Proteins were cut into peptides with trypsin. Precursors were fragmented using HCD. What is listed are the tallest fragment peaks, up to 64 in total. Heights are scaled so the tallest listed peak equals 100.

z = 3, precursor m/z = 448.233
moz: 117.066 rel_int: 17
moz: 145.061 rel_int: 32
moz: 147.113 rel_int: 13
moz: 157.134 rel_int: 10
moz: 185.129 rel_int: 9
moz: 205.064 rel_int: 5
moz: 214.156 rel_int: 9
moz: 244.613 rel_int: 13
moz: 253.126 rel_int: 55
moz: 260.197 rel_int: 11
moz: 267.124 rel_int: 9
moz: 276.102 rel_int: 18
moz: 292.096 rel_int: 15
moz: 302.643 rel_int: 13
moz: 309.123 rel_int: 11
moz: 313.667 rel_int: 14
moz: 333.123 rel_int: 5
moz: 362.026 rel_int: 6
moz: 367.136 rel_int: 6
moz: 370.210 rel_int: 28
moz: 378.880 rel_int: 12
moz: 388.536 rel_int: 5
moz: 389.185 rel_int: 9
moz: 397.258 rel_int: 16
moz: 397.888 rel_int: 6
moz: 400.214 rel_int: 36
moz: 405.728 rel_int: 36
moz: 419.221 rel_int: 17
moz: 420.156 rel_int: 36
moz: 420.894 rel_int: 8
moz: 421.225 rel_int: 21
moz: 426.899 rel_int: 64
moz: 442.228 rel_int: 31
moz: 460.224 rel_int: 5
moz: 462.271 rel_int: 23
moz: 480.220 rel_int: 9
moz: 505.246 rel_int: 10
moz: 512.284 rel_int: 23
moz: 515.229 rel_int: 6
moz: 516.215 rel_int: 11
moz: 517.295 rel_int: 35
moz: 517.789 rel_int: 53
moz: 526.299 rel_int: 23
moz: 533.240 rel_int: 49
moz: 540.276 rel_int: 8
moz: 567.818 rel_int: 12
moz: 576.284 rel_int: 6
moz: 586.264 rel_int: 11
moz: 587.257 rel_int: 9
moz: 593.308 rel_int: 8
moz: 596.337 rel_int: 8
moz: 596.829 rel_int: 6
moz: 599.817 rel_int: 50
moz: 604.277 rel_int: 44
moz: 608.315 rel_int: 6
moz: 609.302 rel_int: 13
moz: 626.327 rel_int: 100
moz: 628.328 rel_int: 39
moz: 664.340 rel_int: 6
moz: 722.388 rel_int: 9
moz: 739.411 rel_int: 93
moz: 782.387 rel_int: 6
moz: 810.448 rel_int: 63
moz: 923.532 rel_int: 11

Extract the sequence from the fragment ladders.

For precursor m/z 448.233 and charge 3+: neutral mass 1341.677 Da.

Series: y; read from: C-terminus; start: water plus a proton (19.018):
y1 147.113: +128.095 = K
y2 260.197: +113.084 = L/I
y3 397.258: +137.061 = H
y4 512.284: +115.026 = D
y5 626.327: +114.043 = N
y6 739.411: +113.084 = L/I
y7 810.448: +71.037 = A
y8 923.532: +113.084 = L/I
Remaining mass between the last y ion and MH+: 419.15 = an unread stretch

The b series is read from the N-terminus and starts from a proton (1.007):
b2 145.061: +144.054 = a gap (could be G + S, in either order)
b3 292.096: +147.035 = M(+15.99)
b4 420.156: +128.060 = Q
b5 533.240: +113.084 = L/I
b6 604.277: +71.037 = A

These steps get as far as {144.054}M[Oxidation]QLALNDHLK, leaving the gaps open. Mass does not tell L from I, so L stands for either.

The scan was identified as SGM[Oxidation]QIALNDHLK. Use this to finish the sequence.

144.054 = SG (calculated 144.053)
Peptide mass: 1341.671 Da (calculated).

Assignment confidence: 0.99
Identified fragments: a(2) = 117.066, b(2) = 145.061, y(1) = 147.113, internal IA-CO = 157.134, internal IA = 185.129, internal GM[Oxidation] = 205.064, y(2) = 260.197, internal M[Oxidation]Q = 276.102, b(3) = 292.096, y(5)++ = 313.667, internal GM[Oxidation]Q = 333.123, internal NDH = 367.136, y(6)++ = 370.210, internal M[Oxidation]QI = 389.185, y(3) = 397.258, y(10)+++ = 400.214, y(7)++ = 405.728, y(11)+++ = 419.221, b(4) = 420.156, precursor-CH4SO+++ = 426.899, precursor-H2O+++ = 442.228, internal M[Oxidation]QIA = 460.224, y(8)++ = 462.271, internal LNDH = 480.220, a(5) = 505.246, y(4) = 512.284, b(5)-H2O = 515.229, b(5)-NH3 = 516.215, y(9)-H2O++ = 517.295, y(9)-NH3++ = 517.789, y(9)++ = 526.299, b(5) = 533.240, b(6)-CH4SO = 540.276, y(10)-CH4SO++ = 567.818, a(6) = 576.284, b(6)-H2O = 586.264, y(10)++ = 599.817, b(6) = 604.277, y(5)-H2O = 608.315, y(5)-NH3 = 609.302, y(5) = 626.327, y(11)++ = 628.328, y(6)-NH3 = 722.388, y(6) = 739.411, y(7) = 810.448, y(8) = 923.532